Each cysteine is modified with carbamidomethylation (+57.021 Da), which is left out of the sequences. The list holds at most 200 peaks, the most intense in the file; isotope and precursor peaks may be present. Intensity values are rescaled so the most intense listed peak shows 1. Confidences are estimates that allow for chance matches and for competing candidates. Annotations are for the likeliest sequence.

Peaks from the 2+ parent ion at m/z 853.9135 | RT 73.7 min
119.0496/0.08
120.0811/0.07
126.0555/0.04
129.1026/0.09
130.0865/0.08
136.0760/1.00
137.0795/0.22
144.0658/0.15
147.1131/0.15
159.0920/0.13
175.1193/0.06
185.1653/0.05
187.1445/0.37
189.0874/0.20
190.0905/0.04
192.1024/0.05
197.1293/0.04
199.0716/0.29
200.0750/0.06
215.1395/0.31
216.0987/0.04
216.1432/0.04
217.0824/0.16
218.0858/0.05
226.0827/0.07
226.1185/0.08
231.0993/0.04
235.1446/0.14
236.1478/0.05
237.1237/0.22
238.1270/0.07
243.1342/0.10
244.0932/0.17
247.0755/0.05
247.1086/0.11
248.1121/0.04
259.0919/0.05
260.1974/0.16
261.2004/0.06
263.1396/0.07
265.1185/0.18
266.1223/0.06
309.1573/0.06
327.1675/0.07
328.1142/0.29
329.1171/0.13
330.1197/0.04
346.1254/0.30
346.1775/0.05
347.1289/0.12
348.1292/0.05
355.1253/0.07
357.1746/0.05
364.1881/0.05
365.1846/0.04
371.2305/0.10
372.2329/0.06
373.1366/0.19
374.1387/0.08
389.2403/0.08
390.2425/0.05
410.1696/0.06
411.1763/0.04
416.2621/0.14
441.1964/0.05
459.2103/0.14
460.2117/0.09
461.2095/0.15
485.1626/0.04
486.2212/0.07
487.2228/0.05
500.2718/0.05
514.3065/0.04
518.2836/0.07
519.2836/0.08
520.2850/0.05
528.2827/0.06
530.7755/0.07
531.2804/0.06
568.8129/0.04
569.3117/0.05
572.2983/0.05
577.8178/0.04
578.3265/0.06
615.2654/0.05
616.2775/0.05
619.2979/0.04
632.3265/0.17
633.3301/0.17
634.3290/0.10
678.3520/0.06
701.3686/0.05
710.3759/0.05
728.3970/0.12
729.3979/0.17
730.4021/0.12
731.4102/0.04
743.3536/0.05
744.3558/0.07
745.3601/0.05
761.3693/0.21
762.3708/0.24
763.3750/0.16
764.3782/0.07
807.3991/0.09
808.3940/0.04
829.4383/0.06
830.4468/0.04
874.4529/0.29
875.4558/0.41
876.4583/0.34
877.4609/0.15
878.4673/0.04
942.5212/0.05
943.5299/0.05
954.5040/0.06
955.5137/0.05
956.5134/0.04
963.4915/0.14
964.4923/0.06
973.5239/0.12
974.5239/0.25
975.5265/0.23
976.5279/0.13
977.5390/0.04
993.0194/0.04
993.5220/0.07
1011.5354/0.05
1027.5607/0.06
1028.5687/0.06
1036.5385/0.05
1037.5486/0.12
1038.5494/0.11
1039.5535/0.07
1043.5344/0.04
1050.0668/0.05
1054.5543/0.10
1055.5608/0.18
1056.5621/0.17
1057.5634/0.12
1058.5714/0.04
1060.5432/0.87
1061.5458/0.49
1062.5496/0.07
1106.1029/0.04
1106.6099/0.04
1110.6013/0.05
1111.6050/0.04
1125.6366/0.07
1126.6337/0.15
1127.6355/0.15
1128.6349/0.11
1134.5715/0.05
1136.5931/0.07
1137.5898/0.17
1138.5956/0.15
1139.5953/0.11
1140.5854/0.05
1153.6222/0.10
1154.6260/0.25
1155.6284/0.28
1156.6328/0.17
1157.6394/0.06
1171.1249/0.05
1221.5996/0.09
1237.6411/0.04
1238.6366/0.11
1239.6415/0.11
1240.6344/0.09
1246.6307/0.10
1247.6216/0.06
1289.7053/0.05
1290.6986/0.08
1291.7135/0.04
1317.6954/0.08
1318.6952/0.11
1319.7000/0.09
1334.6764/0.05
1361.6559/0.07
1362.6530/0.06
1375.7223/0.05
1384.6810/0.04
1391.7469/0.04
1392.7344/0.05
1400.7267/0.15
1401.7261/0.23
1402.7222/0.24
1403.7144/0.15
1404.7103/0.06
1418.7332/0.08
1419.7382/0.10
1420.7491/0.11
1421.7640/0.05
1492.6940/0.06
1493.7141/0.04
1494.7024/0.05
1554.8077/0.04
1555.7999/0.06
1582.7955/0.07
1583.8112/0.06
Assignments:
1060.5432 y9
1061.5458 y9 iso1
187.1445 a2
215.1395 b2
461.2095 b4
416.2621 y3
963.4915 y8
159.0920 immonium W
1246.6307 y10
807.3991 y6
530.7755 y9^2+
120.0811 immonium F
1062.5496 y9 iso2
1361.6559 y11
175.1193 y1
678.3520 y5
531.2804 y9^2+ iso1
1362.6530 y11 iso1
964.4923 y8 iso1
1492.6940 y12
346.1775 b3
197.1293 b2-H2O
216.1432 b2 iso1
Peptide: TLMDWPGVEFDLQR, very strong
Calculated mass: 1705.8134 Da | Mass error: -0.6 ppm | Matched intensity: 17% | Bond coverage: 9 of 13 | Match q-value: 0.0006 | Peptide ends: one end was not made by the enzyme | Order taken from the database: T1-L2, G7-V8, F10-D11, L12-Q13

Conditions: Digest: trypsin. MS/MS fragmentation: HCD.